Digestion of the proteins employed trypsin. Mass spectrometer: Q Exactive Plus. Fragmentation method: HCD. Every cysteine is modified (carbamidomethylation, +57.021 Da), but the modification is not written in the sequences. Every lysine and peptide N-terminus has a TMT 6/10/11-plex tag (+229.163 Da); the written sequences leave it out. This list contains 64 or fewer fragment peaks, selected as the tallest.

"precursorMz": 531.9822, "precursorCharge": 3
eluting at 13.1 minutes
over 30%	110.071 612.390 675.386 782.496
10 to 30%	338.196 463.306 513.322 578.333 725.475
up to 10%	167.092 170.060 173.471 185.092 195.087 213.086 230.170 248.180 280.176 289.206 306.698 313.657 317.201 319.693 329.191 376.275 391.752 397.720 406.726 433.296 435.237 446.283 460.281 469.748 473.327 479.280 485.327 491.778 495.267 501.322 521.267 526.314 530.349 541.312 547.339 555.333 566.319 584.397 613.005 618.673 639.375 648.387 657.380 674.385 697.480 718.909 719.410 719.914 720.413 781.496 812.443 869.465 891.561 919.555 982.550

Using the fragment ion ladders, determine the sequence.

Precursor: m/z 531.9822; charge: 3+; neutral mass: 1592.925 Da.

y ions in order from the C-terminus, measured from water plus a proton (19.018):
y1 376.275: +357.257 = K(+229.16)
y2 463.306: +87.031 = S
y3 578.333: +115.027 = D
y4 675.386: +97.053 = P
y5 812.443: +137.057 = H
y6 869.465: +57.022 = G
y7 982.550: +113.085 = L/I
Taking the last y ion from MH+ leaves 611.38 = an unread stretch

We read the b series from the N-terminus, starting from a proton (1.007):
b1 317.201: +316.194 = S with the terminal +229.16
b3 513.322: +196.121 = a gap that may be P + V (this step gives no order)
b4 612.390: +99.068 = V
b5 725.475: +113.085 = L/I
b6 782.496: +57.021 = G
b7 919.555: +137.059 = H

These singly charged ions give only part of the sequence: S<gap 196.121>VLGHPDSK. Leu and Ile weigh the same, so both are written L.

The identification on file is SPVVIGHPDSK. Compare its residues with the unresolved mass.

196.121 = PV (calculated 196.121)
Whole peptide: calculated 1592.929 Da, measured 1592.925.

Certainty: 99%
Ions assigned:
imm. H 110.071
internal-GH-CO 167.092
internal-PD-CO 185.092
internal-GH 195.087
internal-PD 213.086
whole tag 230.170
a1 289.206
b1 317.201
y4-H2O++ 329.191
y4++ 338.196
y1 376.275
y5-H2O++ 397.720
y5++ 406.726
y6++ 435.237
y2-NH3 446.283
b7++ 460.281
y2 463.306
a3 485.327
y7++ 491.778
b3 513.322
y8++ 541.312
b9++ 566.319
y3 578.333
a4 584.397
b4 612.390
y10++ 639.375
y4-H2O 657.380
y4 675.386
a5 697.480
b5 725.475
b6 782.496
y5 812.443
y6 869.465
a7 891.561
b7 919.555
y7 982.550